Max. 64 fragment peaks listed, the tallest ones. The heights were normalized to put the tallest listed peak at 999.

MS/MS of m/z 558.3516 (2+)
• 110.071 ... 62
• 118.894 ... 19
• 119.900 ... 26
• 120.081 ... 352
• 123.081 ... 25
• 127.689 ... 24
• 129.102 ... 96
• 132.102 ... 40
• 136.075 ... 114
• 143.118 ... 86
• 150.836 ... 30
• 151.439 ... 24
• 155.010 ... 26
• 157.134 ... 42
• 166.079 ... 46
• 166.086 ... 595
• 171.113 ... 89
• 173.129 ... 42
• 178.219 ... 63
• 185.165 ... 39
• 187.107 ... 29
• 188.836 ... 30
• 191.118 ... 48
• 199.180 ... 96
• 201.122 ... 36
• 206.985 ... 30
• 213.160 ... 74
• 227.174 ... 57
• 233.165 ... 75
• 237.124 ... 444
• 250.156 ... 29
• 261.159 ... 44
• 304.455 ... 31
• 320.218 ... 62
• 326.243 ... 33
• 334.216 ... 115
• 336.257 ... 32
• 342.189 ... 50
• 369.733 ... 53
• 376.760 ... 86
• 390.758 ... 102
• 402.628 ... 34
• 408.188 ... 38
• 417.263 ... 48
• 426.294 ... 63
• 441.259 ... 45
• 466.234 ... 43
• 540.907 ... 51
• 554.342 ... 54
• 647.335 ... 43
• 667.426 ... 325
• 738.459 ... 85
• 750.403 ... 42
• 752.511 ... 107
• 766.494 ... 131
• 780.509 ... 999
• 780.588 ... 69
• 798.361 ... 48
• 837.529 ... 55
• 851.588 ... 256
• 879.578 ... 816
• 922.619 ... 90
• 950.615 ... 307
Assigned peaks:
166.086  y1
237.124  y2
342.189  b3
441.259  b4
554.342  b5
667.426  b6
334.216  b6^2+
780.509  b7
390.758  b7^2+
879.578  b8
950.615  b9
752.511  a7
851.588  a8
922.619  a9
143.118  int. VA-CO
171.113  int. VA
185.165  int. VL-CO
199.180  int. LL-CO
213.160  int. VL
227.174  int. LL
326.243  int. VLL
120.081  imm F
Best match: GQRVLLLVAF
Posterior probability: 99%
PTMs: none; Elemental formula: C53H90N14O12; Calculated monoisotopic mass: 1114.6863 Da; Bonds covered: 7 of 9; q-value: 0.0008; Organism: Homo sapiens; Precursor neutral mass: 1114.689 Da

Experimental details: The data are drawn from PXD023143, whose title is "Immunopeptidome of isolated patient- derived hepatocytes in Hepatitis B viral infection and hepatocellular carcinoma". Organism(s): Homo sapiens. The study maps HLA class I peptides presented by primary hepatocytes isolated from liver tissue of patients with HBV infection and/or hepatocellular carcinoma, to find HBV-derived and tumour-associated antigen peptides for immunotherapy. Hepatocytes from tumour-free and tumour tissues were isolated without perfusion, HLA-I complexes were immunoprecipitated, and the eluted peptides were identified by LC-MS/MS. Sample details: extract: HLA-I bound peptides (immunoprecipitation). The peptides were measured without protease digestion. The peptide ions were fragmented by HCD; the mass spectrometer was Orbitrap Fusion Lumos.